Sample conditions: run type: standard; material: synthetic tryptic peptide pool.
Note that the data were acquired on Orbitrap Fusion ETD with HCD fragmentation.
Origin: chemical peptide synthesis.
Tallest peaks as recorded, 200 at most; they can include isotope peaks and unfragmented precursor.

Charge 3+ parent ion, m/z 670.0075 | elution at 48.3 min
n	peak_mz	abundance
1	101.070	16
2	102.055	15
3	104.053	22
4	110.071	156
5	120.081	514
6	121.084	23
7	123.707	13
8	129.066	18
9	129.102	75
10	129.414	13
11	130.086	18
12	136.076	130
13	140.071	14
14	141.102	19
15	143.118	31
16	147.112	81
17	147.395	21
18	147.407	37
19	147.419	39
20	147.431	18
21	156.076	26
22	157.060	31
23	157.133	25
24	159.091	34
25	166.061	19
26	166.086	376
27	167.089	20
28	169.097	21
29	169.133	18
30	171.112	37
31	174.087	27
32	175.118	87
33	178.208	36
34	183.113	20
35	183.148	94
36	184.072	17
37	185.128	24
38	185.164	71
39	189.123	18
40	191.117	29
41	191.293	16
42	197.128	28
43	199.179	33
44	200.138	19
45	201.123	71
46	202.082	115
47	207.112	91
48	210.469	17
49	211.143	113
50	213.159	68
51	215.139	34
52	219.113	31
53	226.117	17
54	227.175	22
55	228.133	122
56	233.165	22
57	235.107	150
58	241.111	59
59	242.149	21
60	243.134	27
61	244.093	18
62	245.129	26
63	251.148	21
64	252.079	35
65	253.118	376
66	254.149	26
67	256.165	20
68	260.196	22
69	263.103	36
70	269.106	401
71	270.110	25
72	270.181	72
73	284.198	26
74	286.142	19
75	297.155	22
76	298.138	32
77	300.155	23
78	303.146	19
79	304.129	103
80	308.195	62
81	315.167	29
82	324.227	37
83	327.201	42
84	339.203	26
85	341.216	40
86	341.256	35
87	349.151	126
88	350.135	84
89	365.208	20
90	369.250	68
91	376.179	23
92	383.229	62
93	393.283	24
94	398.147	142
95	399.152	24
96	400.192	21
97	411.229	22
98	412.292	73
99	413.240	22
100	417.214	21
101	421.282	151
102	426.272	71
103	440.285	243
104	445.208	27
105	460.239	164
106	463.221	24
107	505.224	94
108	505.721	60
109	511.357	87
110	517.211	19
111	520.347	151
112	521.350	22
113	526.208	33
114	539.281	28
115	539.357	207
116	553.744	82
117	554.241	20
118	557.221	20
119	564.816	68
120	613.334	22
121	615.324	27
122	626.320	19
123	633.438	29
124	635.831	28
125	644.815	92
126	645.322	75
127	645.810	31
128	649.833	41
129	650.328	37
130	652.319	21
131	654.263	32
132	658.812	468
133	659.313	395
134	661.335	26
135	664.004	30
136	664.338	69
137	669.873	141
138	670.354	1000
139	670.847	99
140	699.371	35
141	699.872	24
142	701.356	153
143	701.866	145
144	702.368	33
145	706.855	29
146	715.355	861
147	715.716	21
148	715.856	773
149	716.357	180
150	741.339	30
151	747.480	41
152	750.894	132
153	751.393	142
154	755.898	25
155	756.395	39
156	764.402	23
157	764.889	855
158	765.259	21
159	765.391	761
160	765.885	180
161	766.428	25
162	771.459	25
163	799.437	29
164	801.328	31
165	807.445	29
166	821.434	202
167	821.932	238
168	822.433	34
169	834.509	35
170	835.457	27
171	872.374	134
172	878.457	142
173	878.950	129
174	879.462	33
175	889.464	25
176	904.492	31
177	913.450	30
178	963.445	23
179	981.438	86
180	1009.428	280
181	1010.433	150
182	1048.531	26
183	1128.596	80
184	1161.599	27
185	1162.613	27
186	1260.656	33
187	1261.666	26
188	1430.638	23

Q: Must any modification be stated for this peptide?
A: No, none to report.

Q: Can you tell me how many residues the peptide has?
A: 17 amino acid residues.

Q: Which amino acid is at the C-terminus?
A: Phenylalanine (F)

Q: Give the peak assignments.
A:
  715.355 b(12)^2
  764.889 b(13)^2
  715.856 b(12)^2 isotope
  765.391 b(13)^2 isotope
  120.081 imm. F
  658.812 b(11)^2
  269.106 b(2)
  659.313 b(11)^2 isotope
  166.086 y(1)
  253.118 y(2)
  1009.428 b(8)
  440.285 int. LVLN
  821.932 b(14)^2 isotope
  821.434 b(14)^2
  716.357 b(12)^2 2nd isotope
  765.885 b(13)^2 2nd isotope
  110.071 imm. H
  520.347 int. PPLLV
  421.282 int. PPLL
  1010.433 b(8) isotope
  235.107 y(2)-18
  398.147 b(3)
  878.457 b(15)^2
  872.374 b(7)
  878.950 b(15)^2 isotope
  349.151 y(3)-18
  228.133 int. LN
  202.082 int. NS
  211.143 int. PL
  505.224 b(8)^2
  183.148 int. PL-28
  981.438 a(8)
  350.135 y(3)-17
  553.744 b(9)^2
  185.164 int. LV-28
  664.338 precursor-17^3
  213.159 int. LV
  308.195 int. PPL
  505.721 b(8)^2 isotope
  241.111 a(2)
  327.201 int. VLN
  324.227 int. PLL
  822.433 b(14)^2 2nd isotope
  879.462 b(15)^2 2nd isotope
  199.179 int. LL-28
  526.208 b(4)
  654.263 b(5)
  801.328 b(6)
  219.113 int. FA
  913.450 b(16)-17^2
  664.004 precursor-18^3
  315.167 int. LNS
  191.117 int. FA-28
  633.438 int. PPLLVL
  174.087 int. NS-28
  270.110 b(2) isotope
  463.221 y(4)-17
  399.152 b(3) isotope
  121.084 imm. F isotope
  521.350 int. PPLLV isotope
  227.175 int. LL
  297.155 int. LNS-18
  104.053 imm. M
  554.241 b(9)^2 isotope
  167.089 y(1) isotope
  200.138 int. LN-28
  626.320 y(16)^3
  184.072 int. NS-18
  101.070 imm. Q
  102.055 imm. E

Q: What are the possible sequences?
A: MHEQQFAHPPLLVLNSF, probability 99%